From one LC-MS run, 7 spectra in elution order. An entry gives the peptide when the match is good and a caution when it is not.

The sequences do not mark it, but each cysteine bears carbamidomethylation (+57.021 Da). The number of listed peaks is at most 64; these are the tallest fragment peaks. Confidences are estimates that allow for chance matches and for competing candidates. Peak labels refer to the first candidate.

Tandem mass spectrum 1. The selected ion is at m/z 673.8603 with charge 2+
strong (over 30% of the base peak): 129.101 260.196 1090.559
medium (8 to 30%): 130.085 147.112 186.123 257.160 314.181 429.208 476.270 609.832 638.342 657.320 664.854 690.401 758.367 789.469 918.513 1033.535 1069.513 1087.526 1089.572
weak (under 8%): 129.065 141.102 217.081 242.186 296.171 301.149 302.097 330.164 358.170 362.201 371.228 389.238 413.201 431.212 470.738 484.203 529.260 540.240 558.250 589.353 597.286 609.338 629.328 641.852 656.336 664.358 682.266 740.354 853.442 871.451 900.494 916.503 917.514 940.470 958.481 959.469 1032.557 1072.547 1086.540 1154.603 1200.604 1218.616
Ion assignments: 147.112: y1 +K, 260.196: y2 +I, 389.238: y3 +E, 476.270: y4 +S, 589.353: y5 +I, 690.401: y6 +T, 789.469: y7 +V, 918.513: y8 +Q(deam), 1033.535: y9 +D, 1090.559: y10 +G, 609.832: y11(2+) +K, 638.342: y12(2+) +G, 129.065: b2 +AG, 257.160: b3 +K, 314.181: b4 +G, 429.208: b5 +D, 558.250: b6 +Q(deam), 657.320: b7 +V, 758.367: b8 +T, 871.451: b9 +I, 958.481: b10 +S, 1087.526: b11 +E, 1200.604: b12 +I, 129.101: y1-H2O, 130.085: y1-NH3, 242.186: y2-H2O, 371.228: y3-H2O, 900.494: y8-H2O, 1072.547: y10-H2O, 296.171: b4-H2O, 540.240: b6-H2O, 740.354: b8-H2O, 853.442: b9-H2O, 940.470: b10-H2O, 470.738: b10-H2O(2+), 1069.513: b11-H2O, 629.328: a7, 664.854: p-H2O(2+), 186.123: int(GK), 217.081: int(SE), 301.149: int(KGD), 302.097: int(GDQ(deam)), 330.164: int(Q(deam)VT), 358.170: int(GKGD), 431.212: int(TISE)
Proposed peptide: AGKGDQ(deam)VTISEIK [99%]
Calculated mass: 1345.7089 Da
Protein's organism: Flavobacterium johnsoniae
Order taken from the database: none

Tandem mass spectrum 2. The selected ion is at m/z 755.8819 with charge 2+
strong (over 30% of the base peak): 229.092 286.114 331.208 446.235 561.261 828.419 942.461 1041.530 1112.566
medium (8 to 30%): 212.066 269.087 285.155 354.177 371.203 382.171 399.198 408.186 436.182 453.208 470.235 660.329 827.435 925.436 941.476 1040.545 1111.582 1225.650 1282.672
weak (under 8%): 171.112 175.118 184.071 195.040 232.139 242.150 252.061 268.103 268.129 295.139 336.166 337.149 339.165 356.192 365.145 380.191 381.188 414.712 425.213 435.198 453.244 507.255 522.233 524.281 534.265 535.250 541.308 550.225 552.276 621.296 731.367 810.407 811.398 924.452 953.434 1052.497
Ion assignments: 175.118: y1 +R, 232.139: y2 +G, 331.208: y3 +V, 446.235: y4 +D, 561.261: y5 +N(deam), 660.329: y6 +V, 731.367: y7 +A, 828.419: y8 +P, 414.712: y8(2+), 942.461: y9 +N, 1041.530: y10 +V, 1112.566: y11 +A, 1225.650: y12 +L, 1282.672: y13 +G, 229.092: b2 +NN, 286.114: b3 +G, 399.198: b4 +L, 470.235: b5 +A, 810.407: y8-H2O, 811.398: y8-NH3, 924.452: y9-H2O, 925.436: y9-NH3, 212.066: b2-NH3, 268.103: b3-H2O, 269.087: b3-NH3, 381.188: b4-H2O, 382.171: b4-NH3, 453.208: b5-NH3, 552.276: b6-NH3, 371.203: a4, 171.112: int(GL), 242.150: int(GLA), 285.155: int(NGL), 356.192: int(NGLA)
Proposed peptide: NNGLAVNPAVN(deam)DVGR [99%]
Calculated mass: 1509.7536 Da
Protein's organism: Flavobacterium johnsoniae
Order taken from the database: none

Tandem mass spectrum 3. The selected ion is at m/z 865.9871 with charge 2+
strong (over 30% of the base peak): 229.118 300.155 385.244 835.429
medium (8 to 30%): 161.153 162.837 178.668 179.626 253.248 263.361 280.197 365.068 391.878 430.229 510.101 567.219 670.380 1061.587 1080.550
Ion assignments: 430.229: y4, 835.429: y7 +KNY, 229.118: b2 +LD, 300.155: b3 +A, 670.380: b6 +IKE
Proposed peptide: LDAIKEILKNYPN(deam)AK [50%]; alternatively LDAIKEILKN(deam)YPNAK [5%]
The doubt is over which residue is modified.

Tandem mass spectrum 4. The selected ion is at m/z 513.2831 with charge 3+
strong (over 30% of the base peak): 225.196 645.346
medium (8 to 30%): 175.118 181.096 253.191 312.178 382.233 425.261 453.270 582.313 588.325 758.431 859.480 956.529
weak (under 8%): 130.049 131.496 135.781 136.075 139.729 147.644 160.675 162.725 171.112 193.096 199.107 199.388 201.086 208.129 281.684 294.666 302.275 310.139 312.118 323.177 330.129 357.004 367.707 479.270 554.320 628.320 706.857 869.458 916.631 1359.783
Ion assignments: 175.118: y1 +R, 312.178: y2 +H, 425.261: y3 +I, 588.325: y4 +Y, 294.666: y4(2+), 645.346: y5 +G, 323.177: y5(2+), 758.431: y6 +I, 859.480: y7 +T, 956.529: y8 +P, 253.191: b2 +(+26)-IL, 382.233: b3 +E, 453.270: b4 +A, 582.313: b5 +E, 628.320: y5-NH3, 225.196: a2, 554.320: a5, 171.112: int(IG), 181.096: int(PT-H2O), 199.107: int(PT), 201.086: int(EA), 312.118: int(EAE-H2O), 330.129: int(EAE), 136.075: Y immonium
Proposed peptide: (+26)-ILEAEPTIGYIHR [90%]
Calculated mass: 1536.8300 Da
Protein's organism: Flavobacterium johnsoniae
Order taken from the database: I1-L2

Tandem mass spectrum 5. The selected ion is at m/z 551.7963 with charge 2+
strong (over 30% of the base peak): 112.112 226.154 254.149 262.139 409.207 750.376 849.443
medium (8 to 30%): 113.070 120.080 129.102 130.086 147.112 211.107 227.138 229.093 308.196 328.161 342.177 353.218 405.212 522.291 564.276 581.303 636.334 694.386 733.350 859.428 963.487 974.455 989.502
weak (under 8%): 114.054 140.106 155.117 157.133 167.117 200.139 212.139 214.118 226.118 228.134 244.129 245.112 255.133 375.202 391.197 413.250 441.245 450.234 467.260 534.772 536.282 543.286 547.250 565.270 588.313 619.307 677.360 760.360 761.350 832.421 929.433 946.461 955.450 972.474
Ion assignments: 147.112: y1 +K, 262.139: y2 +D, 409.207: y3 +F, 522.291: y4 +L, 636.334: y5 +N, 750.376: y6 +N, 849.443: y7 +V, 963.487: y8 +N, 140.106: b1 +(+26)-L, 254.149: b2 +N, 353.218: b3 +V, 467.260: b4 +N, 581.303: b5 +N, 694.386: b6 +L, 129.102: y1-H2O, 130.086: y1-NH3, 244.129: y2-H2O, 245.112: y2-NH3, 391.197: y3-H2O, 619.307: y5-NH3, 733.350: y6-NH3, 832.421: y7-NH3, 946.461: y8-NH3, 450.234: b4-NH3, 564.276: b5-NH3, 677.360: b6-NH3, 112.112: a1, 226.154: a2, 543.286: p-NH3(2+), 200.139: int(NL-CO), 214.118: int(NV), 228.134: int(NL), 229.093: int(NN), 328.161: int(NVN), 342.177: int(NNL), 375.202: int(NLF), 441.245: int(VNNL), 120.080: F immonium
Proposed peptide: (+26)-LNVNNLFDK [80%]

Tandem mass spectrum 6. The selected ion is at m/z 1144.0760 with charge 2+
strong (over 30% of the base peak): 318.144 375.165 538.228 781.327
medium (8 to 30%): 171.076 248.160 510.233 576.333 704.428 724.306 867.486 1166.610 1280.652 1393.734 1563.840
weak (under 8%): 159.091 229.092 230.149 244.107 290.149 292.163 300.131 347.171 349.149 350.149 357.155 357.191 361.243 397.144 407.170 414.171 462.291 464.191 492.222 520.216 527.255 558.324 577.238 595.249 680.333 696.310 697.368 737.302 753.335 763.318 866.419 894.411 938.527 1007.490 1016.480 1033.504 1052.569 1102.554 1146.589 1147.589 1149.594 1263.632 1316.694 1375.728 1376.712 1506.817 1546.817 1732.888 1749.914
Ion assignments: 248.160: y2 +TK, 361.243: y3 +I, 462.291: y4 +T, 576.333: y5 +N, 704.428: y6 +K, 867.486: y7 +Y, 938.527: y8 +A, 1052.569: y9 +N, 1166.610: y10 +N, 1280.652: y11 +N, 1393.734: y12 +L, 697.368: y12(2+), 1506.817: y13 +I, 1563.840: y14 +G, 1749.914: y15 +W, 171.076: b2 +(+26)-SG, 318.144: b3 +F, 375.165: b4 +G, 538.228: b5 +Y, 724.306: b6 +W, 781.327: b7 +G, 894.411: b8 +I, 1007.490: b9 +L, 230.149: y2-H2O, 558.324: y5-H2O, 1149.594: y10-NH3, 1263.632: y11-NH3, 1375.728: y12-H2O, 1376.712: y12-NH3, 1546.817: y14-NH3, 1732.888: y15-NH3, 300.131: b3-H2O, 357.155: b4-H2O, 520.216: b5-H2O, 763.318: b7-H2O, 290.149: a3, 347.171: a4, 510.233: a5, 696.310: a6, 753.335: a7, 866.419: a8, 229.092: int(NN), 244.107: int(WG), 292.163: int(YK), 349.149: int(NAY), 350.149: int(YW), 357.191: int(WGI), 407.170: int(GYW), 414.171: int(NNNA), 464.191: int(GYWG), 159.091: W immonium
Proposed peptide: (+26)-SGFGYWGILNNNAYKNTITK [90%]
Calculated mass: 2286.1433 Da
Protein's organism: Flavobacterium johnsoniae
Order taken from the database: S1-G2, T19-K20

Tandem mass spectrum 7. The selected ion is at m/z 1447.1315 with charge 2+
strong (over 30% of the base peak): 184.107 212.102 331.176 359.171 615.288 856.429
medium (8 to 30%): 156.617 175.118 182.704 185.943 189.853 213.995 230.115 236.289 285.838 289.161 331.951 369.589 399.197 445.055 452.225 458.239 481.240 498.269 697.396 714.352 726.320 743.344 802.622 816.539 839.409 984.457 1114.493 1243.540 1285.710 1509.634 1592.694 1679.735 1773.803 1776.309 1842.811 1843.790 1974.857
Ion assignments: 175.118: y1 +R, 289.161: y2 +N, 452.225: y3 +Y, 615.288: y4 +Y, 714.352: y5 +V, 1509.634: y12, 212.102: b2 +(+26)-NA, 359.171: b3 +F, 458.239: b4 +V, 743.344: b7 +GNN, 856.429: b8 +I, 1114.493: y9-CH4SO, 1243.540: y10-CH4SO, 1592.694: y13-CH4SO, 1679.735: y14-CH4SO, 726.320: b7-NH3, 839.409: b8-NH3, 184.107: a2, 331.176: a3, 399.197: int(GNNI)
Proposed peptide: (+26)-NAFVGNNIMYSFTTEM(ox)GMEVYYNR [30%]; alternatively (+26)-NAFVGNNIMYSFTTEMGM(ox)EVYYNR [10%]
The doubt is over which residue is modified.

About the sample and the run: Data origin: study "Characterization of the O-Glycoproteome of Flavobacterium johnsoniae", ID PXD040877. Organism of origin: Flavobacterium johnsoniae UW101. The proteins were cleaved with trypsin. The mass spectrometer used for acquisition was Orbitrap Fusion Lumos.